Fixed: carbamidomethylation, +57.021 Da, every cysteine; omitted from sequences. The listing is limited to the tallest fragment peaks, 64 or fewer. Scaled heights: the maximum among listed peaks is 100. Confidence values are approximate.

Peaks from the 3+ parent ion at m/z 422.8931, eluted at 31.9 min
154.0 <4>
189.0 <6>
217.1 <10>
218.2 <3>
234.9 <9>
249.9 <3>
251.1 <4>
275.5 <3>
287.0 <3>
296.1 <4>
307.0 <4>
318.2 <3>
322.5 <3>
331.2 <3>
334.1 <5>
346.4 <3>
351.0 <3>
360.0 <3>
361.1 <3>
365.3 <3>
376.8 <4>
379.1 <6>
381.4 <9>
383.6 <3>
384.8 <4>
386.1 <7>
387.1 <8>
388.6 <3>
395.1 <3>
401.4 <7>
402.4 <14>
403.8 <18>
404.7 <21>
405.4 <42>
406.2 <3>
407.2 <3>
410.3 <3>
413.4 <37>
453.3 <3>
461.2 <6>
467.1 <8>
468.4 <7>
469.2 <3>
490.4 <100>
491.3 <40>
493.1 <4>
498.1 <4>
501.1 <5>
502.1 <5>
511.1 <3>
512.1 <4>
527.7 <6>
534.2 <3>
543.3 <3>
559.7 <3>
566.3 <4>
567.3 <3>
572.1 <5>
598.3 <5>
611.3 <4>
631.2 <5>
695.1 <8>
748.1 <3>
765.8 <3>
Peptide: SYSVEEAVALAK
Probability: 0.90
Error: +5.6 ppm; Backbone bonds with an ion: 4 of 11; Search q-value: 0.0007; Observed mass: 1265.657 Da
Peaks accounted for: [(331.2, "y3"), (402.4, "y4"), (501.1, "y5"), (695.1, "b6")]

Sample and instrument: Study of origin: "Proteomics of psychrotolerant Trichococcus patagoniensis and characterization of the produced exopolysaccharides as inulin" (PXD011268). The sample was taken from Trichococcus patagoniensis. Conditions of this sample: strain: DSM 18806T; material: cells; treatment: growth at 0 °C; extract: French press lysate, in-gel tryptic digest; fraction: gel slice d. Peptides were produced with trypsin as the protease. Spectra were acquired by CID fragmentation; the instrument was LTQ Orbitrap. Expect fragment mass errors of up to 0.5 m/z.